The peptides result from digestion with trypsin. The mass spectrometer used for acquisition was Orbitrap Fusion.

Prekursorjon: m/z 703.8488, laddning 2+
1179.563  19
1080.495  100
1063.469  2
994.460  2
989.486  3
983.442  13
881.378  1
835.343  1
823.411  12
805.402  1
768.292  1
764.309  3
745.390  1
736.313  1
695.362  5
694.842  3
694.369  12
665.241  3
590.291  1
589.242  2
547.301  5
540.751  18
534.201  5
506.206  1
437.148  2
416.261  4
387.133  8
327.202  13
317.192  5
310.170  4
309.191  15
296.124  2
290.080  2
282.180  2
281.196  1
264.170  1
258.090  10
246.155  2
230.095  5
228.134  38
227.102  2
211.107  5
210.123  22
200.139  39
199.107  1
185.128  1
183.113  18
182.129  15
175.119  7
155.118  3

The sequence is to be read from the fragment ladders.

The neutral mass calculated from the precursor m/z 703.8488 and charge 2+ is 1405.683 Da.

Series: y; read from: C-terminus; start: water plus a proton (19.018):
y1 175.119: +156.101 = R
y2 246.155: +71.036 = A
y3 317.192: +71.037 = A
y4 416.261: +99.069 = V
y5 547.301: +131.040 = M
y6 694.369: +147.068 = F
y7 823.411: +129.042 = E
y8 983.442: +160.031 = C(+57.02)
y9 1080.495: +97.053 = P
y10 1179.563: +99.068 = V
What is left from the last y ion to MH+: 227.13 = a gap (could be A + R, or L/I + N, or Q + V, in either order)

b series, read from the N-terminus, beginning at a proton (1.007):
b2 228.134: +227.127 = a gap (could be A + R, or L/I + N, or Q + V, in either order)
b3 327.202: +99.068 = V

The steps fix {227.127}VPC[+57.0215]EFMVAAR, where a mass stands for residues that they leave open.

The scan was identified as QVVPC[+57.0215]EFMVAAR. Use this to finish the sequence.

QV accounts for the 227.127 gap (calc. 227.127).
The peptide's calculated mass is 1405.685 Da.

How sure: high
Peak labels: y1+ (175.119); a2+ (200.139); b2-H2O+ (210.123); b2-NH3+ (211.107); b2+ (228.134); internal PC[+57.0215]-CO (230.095); y2+ (246.155); internal PC[+57.0215] (258.090); internal C[+57.0215]E (290.080); b3-H2O+ (309.191); y3+ (317.192); b3+ (327.202); internal PC[+57.0215]E (387.133); y4+ (416.261); internal C[+57.0215]EF (437.148); internal PC[+57.0215]EF (534.201); y9++ (540.751); y5+ (547.301); y10++ (590.291); internal PC[+57.0215]EFM (665.241); y6+ (694.369); prec-H2O++ (694.842); internal PC[+57.0215]EFMV (764.309); y7-H2O+ (805.402); y7+ (823.411); y8+ (983.442); y9-NH3+ (1063.469); y9+ (1080.495); y10+ (1179.563)